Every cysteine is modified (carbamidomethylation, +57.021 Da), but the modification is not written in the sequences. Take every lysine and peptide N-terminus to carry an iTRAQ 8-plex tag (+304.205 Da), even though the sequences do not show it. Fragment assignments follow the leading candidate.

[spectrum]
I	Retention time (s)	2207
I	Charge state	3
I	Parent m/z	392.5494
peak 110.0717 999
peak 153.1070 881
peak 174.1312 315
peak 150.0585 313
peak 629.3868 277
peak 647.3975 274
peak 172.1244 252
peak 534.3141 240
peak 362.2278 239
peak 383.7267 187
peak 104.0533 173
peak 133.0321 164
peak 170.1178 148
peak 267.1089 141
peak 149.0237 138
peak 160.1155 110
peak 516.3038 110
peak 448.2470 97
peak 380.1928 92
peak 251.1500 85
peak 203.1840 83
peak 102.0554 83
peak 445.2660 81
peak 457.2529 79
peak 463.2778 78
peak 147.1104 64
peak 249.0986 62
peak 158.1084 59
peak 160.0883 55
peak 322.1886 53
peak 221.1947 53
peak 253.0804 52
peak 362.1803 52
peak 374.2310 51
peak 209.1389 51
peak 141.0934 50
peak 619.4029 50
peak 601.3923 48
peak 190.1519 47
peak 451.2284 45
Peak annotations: 150.0585 = y1 +M; 362.2278 = b1 +G; 463.2778 = b2 +T; 534.3141 = b3 +A; 647.3975 = b4 +I; 457.2529 = b6++ +HE; 445.2660 = b2-H2O; 516.3038 = b3-H2O; 629.3868 = b4-H2O; 383.7267 = b5-H2O++; 448.2470 = b6-H2O++; 619.4029 = a4; 251.1500 = int IH; 267.1089 = int HE; 362.1803 = int IHE-H2O; 380.1928 = int IHE; 451.2284 = int AIHE; 102.0554 = immonium E; 104.0533 = immonium M; 110.0717 = immonium H
Peptide call: GTAIHELM
Chance of being right: 99%
Modifications: only the fixed ones; Elemental formula: C44[13C]7H86N13[15N]O15S; Mass error: -5.0 ppm; Bond coverage: 6 of 7; Protein's organism: Penaeus vannamei; Neutral mass: 1174.626 Da; Peptide ends: one end was not made by the enzyme; Residues whose order the peaks leave open: H5-E6

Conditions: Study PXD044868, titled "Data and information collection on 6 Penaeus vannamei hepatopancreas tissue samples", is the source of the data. Source organism: Penaeus vannamei. Recorded for this sample: material: hepatopancreas; treatment: white spot syndrome virus infection; time: 12 h post infection. The digest was prepared with trypsin. Instrument for these spectra: Q Exactive HF.